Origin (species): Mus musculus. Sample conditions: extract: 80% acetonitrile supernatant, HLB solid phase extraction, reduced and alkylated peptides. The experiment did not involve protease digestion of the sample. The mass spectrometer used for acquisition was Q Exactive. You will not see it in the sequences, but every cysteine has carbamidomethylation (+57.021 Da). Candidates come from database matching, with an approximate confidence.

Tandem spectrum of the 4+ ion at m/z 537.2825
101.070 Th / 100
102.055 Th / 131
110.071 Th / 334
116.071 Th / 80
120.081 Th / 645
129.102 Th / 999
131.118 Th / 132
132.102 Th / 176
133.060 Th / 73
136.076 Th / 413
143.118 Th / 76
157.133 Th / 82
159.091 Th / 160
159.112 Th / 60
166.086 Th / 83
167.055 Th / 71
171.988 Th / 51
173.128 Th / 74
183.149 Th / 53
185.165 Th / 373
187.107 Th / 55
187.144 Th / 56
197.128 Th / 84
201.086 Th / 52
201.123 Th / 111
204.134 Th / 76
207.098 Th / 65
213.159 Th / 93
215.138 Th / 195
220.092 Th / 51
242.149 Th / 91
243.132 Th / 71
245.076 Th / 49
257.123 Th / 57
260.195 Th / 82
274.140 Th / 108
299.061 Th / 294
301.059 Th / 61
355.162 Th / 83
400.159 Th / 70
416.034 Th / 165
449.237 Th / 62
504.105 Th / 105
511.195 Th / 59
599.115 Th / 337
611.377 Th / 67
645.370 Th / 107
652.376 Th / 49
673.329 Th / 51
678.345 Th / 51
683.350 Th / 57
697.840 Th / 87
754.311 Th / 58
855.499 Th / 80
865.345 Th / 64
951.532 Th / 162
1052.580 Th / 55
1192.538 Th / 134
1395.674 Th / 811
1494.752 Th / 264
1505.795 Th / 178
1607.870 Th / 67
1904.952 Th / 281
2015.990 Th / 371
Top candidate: LQDFHPEQVTGPWHTLKL
Confidence in the match: firm
Formula: C100H148N26O27 | Monoisotopic mass: 2145.1007 Da | Precursor error: +0.1 ppm | Bonds covered: 9 of 17 | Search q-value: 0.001 | Protein match: Lipocalin 11 (Lcn11, A2BHR2) | Neutral mass: 2145.101 Da
Identified fragments: 101.070 immonium Q; 102.055 immonium E; 110.071 immonium H; 120.081 immonium F; 132.102 y1+; 159.091 immonium W; 187.144 y3++; 242.149 b2+; 260.195 y2+; 355.162 internal-PEQ; 400.159 internal-DFH; 611.377 y5+; 678.345 y17+++; 951.532 y8+; 1052.580 y9+; 1505.795 y13+; 1904.952 y16+; 2015.990 y17-NH3+